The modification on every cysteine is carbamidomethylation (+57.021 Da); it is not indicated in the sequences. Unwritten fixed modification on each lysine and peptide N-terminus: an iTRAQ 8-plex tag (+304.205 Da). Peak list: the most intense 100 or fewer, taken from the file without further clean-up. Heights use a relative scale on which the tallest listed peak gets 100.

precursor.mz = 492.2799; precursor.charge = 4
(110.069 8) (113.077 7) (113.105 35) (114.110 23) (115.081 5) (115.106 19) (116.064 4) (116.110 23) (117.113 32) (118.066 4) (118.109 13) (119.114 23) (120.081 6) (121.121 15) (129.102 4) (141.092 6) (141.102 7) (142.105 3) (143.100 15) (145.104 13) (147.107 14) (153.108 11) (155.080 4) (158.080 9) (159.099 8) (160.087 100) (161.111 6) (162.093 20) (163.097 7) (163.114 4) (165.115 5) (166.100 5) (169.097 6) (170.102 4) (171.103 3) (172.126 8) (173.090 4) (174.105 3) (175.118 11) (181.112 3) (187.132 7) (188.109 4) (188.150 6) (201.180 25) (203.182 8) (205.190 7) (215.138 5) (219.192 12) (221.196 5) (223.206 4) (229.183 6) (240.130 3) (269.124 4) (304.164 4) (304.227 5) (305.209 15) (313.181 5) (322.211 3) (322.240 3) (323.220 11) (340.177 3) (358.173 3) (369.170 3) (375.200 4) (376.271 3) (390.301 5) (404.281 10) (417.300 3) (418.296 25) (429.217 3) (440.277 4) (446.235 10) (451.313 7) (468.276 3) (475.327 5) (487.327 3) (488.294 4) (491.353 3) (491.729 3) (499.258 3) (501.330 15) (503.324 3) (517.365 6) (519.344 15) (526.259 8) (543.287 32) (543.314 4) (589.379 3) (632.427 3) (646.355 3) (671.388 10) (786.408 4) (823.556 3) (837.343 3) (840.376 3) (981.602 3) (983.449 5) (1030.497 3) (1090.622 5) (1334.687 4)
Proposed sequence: LTLEDDKPAAER, 99%
Modified residues: only the fixed ones; Theoretical neutral mass: 1965.0992 Da; Explained intensity: 38%; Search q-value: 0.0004; Protein's organism: Mus musculus; Order not fixed by the main ion series: E4-D5
Peak assignments:
reporter	113.105
reporter	114.110
reporter	115.106
reporter	116.110
reporter	117.113
reporter	118.109
reporter	119.114
reporter	121.121
y1	175.118
y2	304.164
y3-NH3	358.173
y3	375.200
a1	390.301
b1	418.296
y4-NH3	429.217
y4	446.235
y6++	488.294
b2-H2O	501.330
b2	519.344
y5-NH3	526.259
y5	543.287
b3	632.427
y7	1090.622
y9	1334.687

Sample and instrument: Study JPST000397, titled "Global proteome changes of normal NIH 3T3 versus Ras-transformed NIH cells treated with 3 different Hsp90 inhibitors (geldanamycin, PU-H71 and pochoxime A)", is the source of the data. The specimen is from Mus musculus. Experimental condition: material: cultured fibroblast cells; time: 24 h treatment; medium: DMEM with 10% fetal bovine serum; mixed in run: normal NIH-3T3 and Ras-transformed NIH-3T3 cells treated with vehicle (DMSO), geldanamycin, PU-H71 or pochoxime A. Cleaved with trypsin. The measurements were made on TripleTOF 5600.